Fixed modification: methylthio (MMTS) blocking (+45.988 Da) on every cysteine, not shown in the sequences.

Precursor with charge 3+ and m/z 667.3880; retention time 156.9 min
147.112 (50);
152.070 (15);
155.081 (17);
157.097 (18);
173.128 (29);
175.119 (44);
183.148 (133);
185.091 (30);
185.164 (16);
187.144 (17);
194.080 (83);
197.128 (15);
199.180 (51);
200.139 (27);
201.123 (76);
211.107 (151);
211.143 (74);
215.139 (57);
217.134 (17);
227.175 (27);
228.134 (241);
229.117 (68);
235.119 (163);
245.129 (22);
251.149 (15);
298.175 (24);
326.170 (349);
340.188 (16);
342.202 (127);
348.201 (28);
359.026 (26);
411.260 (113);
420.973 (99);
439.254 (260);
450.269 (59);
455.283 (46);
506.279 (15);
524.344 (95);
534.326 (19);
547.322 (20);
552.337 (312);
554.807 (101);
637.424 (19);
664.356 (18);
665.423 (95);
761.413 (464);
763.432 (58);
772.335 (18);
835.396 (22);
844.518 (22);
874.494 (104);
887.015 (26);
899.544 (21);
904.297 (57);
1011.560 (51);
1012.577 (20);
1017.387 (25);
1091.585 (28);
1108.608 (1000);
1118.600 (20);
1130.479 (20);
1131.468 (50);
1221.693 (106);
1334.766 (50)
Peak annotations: y1 +R at 175.119; y6 at 664.356; y7 +P at 761.413; y8 +L at 874.494; y9 +H at 1011.560; y9++ at 506.279; y10 +P at 1108.608; y10++ at 554.807; y11 +I at 1221.693; y12 +L at 1334.766; y16++ at 887.015; b2 +VQ at 228.134; y10-NH3 at 1091.585; b2-NH3 at 211.107; a2 at 200.139; internal PS-CO at 157.097; internal SL-CO at 173.128; internal PL-CO at 183.148; internal PS at 185.091; internal LT-CO at 187.144; internal LT-H2O at 197.128; internal IL-CO at 199.180; internal SL at 201.123; internal PL at 211.143; internal LT at 215.139; internal IL at 227.175; internal LD at 229.117; internal PH at 235.119; internal HL at 251.149; internal LPS at 298.175; internal PLD at 326.170; internal LDI at 342.202; internal IPH at 348.201; internal PLDI at 439.254; internal LDIL at 455.283; internal PLDIL at 552.337; internal PLDILI at 665.423
Suggested sequence: VQPLDILIPHLPSTSLTR - 99%
Mods: none; Precursor mass error: -2.2 ppm; Cleavages seen: 9 of 17; Organism: Saccharomyces cerevisiae; Observed mass: 1999.142 Da; Peptide ends: one end was not made by the enzyme; Residues whose order the peaks leave open: V1-Q2, P3-I6, S13-T17

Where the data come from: The analysed material came from Saccharomyces cerevisiae. Recorded for this sample: material: whole cell lysate, affinity pulldown eluate; medium: YPD; time: mid-exponential phase. The protease here was trypsin. Which instrument? Q Exactive.